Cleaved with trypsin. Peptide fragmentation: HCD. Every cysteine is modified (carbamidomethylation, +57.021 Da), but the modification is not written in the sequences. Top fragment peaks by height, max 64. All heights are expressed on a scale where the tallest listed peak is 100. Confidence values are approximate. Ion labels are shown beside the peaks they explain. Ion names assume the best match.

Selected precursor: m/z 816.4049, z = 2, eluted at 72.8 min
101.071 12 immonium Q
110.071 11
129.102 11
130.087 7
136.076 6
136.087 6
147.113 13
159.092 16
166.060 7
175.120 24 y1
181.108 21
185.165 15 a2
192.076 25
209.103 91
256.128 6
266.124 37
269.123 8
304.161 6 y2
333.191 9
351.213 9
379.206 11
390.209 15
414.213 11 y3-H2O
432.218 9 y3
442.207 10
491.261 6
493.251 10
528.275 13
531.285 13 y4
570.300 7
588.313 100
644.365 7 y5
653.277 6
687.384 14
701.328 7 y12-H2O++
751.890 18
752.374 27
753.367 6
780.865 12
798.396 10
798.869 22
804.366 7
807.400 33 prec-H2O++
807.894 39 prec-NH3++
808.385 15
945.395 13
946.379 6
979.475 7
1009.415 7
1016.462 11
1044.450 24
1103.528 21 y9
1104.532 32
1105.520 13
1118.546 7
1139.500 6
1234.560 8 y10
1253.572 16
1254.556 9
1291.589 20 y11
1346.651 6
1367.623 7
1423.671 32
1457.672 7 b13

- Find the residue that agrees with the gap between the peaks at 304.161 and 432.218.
  The peaks are 128.057 apart, matching glutamine (Q) with residue mass 128.059.

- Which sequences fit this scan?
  {"VLQGMSDEQIVQER": "near certain"}